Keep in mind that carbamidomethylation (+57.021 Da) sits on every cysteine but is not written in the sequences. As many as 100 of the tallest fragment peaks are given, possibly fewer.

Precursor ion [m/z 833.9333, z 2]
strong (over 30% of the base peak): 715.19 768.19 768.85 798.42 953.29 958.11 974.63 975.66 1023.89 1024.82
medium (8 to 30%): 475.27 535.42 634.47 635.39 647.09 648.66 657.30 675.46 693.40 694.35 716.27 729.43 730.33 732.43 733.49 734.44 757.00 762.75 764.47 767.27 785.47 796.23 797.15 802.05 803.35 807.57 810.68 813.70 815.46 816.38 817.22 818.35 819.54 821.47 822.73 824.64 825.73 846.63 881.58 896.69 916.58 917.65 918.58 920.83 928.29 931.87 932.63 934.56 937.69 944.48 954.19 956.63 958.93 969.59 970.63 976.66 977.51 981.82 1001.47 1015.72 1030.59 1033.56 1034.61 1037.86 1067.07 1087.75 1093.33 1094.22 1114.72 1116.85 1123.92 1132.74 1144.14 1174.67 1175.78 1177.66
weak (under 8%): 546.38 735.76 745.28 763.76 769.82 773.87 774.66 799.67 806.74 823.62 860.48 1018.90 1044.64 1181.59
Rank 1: EYAESIGALVVETSAK (very strong, 99%)
Chemical formula: C73H119N17O27 | Bond coverage: 8 of 15 | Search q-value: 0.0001 | Taxon: Rattus norvegicus | Measured neutral mass: 1665.852 Da
Ions assigned: {"b4-H2O": 475.27, "y5": 535.42, "y6": 634.47, "y6 isotope": 635.39, "b6-H2O": 675.46, "b6": 693.40, "b6 isotope": 694.35, "b7-H2O": 732.43, "y7": 733.49, "y7 isotope": 734.44, "b8": 821.47, "y8": 846.63, "y9": 917.65, "y9 isotope": 918.58, "b9": 934.56, "y10-H2O": 956.63, "y10": 974.63, "y10 isotope": 975.66, "b10": 1033.56, "y11": 1087.75, "b11": 1132.74, "y12": 1174.67, "y12 isotope": 1175.78}

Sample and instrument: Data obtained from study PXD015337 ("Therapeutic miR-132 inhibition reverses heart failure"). The analysed material came from Rattus norvegicus. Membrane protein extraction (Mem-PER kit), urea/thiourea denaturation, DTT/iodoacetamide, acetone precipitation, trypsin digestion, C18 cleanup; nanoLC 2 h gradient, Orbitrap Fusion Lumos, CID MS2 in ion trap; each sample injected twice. Proteins were proteolysed with trypsin. The instrument used was Orbitrap Fusion Lumos. Fragment tolerance: 0.5 m/z.